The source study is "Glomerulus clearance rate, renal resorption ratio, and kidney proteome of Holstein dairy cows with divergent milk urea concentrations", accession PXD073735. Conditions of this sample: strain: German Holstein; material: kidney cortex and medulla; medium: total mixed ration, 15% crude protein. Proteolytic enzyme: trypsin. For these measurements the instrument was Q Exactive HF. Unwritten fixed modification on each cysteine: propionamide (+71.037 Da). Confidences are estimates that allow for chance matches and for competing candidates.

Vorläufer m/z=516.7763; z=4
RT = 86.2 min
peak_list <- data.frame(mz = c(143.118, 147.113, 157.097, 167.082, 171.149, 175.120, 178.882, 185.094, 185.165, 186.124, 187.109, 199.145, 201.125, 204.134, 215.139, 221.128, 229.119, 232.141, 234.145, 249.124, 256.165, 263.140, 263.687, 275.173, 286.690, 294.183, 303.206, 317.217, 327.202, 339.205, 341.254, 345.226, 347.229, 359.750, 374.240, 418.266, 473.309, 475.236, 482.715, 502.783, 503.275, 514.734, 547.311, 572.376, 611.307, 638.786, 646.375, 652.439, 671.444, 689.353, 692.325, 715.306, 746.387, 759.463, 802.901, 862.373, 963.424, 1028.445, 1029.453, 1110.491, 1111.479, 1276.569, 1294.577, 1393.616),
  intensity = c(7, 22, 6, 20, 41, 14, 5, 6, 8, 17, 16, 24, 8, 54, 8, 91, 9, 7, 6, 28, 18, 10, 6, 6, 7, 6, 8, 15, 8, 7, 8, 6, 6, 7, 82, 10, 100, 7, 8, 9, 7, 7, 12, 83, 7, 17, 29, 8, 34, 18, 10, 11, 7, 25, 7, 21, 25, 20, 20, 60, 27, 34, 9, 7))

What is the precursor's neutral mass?
Using (m/z − 1.00728) × 4, the mass is 2063.076 Da.

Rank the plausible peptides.
TFYGLHEDFPSVVVVGLGK
Estimated confidence: 0.99

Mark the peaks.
{"y5": 473.309, "a2": 221.128, "y6": 572.376, "y4": 374.240, "b9": 1110.491, "y2": 204.134, "internal VV-CO": 171.149, "y7": 671.444, "b11-H2O": 1276.569, "b2": 249.124, "b8": 963.424, "internal VV": 199.145, "y1": 147.113, "internal VVG": 256.165, "b11-H2O++": 638.786, "y2-H2O": 186.124, "y2-NH3": 187.109, "y3": 317.217, "b11": 1294.577, "internal VGLG": 327.202, "y6++": 286.690, "internal VG": 157.097}

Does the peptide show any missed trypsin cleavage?
No.

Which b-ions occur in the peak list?
b2, b8, b9 and b11.